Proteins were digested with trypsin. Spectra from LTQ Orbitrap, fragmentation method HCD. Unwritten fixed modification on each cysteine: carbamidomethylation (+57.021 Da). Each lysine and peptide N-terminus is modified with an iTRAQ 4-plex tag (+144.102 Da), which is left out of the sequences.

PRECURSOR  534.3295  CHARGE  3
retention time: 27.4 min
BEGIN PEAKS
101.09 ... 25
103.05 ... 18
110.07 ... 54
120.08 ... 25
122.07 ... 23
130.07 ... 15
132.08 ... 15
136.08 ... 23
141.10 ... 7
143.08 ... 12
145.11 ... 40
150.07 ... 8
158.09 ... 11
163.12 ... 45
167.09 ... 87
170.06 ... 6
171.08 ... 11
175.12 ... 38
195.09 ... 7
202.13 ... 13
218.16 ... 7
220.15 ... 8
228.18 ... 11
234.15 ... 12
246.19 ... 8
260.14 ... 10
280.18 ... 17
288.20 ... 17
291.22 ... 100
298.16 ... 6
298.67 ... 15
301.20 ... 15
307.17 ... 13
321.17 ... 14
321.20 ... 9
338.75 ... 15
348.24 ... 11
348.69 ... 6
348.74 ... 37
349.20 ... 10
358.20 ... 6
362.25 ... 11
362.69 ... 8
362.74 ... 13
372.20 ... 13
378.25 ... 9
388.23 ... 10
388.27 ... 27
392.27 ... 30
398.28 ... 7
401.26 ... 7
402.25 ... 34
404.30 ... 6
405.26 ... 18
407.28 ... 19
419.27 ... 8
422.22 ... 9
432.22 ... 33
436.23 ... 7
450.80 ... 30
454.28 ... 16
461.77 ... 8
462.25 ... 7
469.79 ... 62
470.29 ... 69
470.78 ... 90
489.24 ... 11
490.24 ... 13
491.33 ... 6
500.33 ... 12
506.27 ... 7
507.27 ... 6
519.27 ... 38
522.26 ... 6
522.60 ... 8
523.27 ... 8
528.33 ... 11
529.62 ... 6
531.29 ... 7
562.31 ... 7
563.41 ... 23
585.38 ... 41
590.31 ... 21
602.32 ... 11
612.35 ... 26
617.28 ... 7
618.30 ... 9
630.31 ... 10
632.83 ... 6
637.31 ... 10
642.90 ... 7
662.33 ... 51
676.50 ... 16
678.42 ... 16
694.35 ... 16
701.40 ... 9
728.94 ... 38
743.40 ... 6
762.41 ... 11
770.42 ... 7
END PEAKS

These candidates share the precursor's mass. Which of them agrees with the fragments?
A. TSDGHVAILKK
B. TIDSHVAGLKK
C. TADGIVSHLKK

Answer C: TADGIVSHLKK.

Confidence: secure
Peak identities: 110.07: Imm-H; 145.11: tag ion; 218.16: a1; 291.22: y1; 338.75: y3^2+; 407.28: y4^2+; 432.22: b3; 450.80: y5^2+; 489.24: b4; 491.33: y6-H2O^2+; 500.33: y6^2+; 528.33: p-H2O^3+; 563.41: y2; 585.38: y8^2+; 602.32: b5; 642.90: y9^2+; 676.50: y3; 678.42: y10^2+; 701.40: b6; 770.42: b7-H2O